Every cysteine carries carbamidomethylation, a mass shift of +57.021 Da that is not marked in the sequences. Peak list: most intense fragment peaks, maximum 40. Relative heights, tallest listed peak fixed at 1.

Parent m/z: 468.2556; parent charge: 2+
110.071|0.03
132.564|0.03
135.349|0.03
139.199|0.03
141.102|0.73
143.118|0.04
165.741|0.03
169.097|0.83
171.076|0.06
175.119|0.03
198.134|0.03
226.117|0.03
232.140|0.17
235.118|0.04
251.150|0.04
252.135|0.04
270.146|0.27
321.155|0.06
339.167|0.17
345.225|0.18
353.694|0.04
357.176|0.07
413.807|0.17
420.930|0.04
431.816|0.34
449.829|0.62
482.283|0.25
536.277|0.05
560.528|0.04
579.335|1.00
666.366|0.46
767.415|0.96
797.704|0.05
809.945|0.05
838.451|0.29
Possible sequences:
1. PATSPHLGR [99%]
Elemental formula: C40H66N14O12; Precursor mass error: -1.9 ppm; Bond coverage: 8 of 8; Protein's organism: Homo sapiens; Observed mass: 934.497 Da
Assigned peaks: {"imm. H": 110.071, "a(2)": 141.102, "b(2)": 169.097, "y(1)": 175.119, "y(2)": 232.140, "internal-PH": 235.118, "internal-HL": 251.150, "b(3)-H2O": 252.135, "b(3)": 270.146, "b(4)-H2O": 339.167, "y(3)": 345.225, "b(4)": 357.176, "y(4)": 482.283, "y(5)": 579.335, "y(6)": 666.366, "y(7)": 767.415, "y(8)": 838.451}

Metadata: Biological source: Homo sapiens. MS2 fragmentation method: HCD.